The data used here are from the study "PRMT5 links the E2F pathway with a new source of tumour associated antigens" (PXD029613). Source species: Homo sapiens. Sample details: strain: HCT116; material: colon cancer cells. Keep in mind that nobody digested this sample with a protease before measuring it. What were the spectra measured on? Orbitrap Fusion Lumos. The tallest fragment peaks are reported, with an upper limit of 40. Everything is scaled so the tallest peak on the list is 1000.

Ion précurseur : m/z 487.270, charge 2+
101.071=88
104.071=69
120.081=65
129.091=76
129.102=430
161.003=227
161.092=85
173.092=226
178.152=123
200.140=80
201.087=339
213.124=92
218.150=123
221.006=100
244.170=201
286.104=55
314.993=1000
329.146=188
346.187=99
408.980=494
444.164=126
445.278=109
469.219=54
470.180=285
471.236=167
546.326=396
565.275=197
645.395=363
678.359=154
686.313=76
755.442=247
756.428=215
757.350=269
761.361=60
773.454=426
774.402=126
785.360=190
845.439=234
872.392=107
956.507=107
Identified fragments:
m/z 218.150: y2
m/z 445.278: y5
m/z 546.326: y6
m/z 645.395: y7
m/z 773.454: y8
m/z 201.087: b2
m/z 329.146: b3
m/z 200.140: y2-H2O
m/z 755.442: y8-H2O
m/z 756.428: y8-NH3
m/z 173.092: a2
m/z 101.071: immonium Q
Top candidate: AEQVTGGIKA [very strong]
Calculated mass: 972.5240 Da | Intensity explained: 35% | From protein: Platelet-activating factor acetylhydrolase IB subunit alpha1 (PAFAH1B3, Q15102) | Location: 110-119 | Neutral mass: 972.525 Da | Stretches of unproven order: A1-E2, G6-I8, K9-A10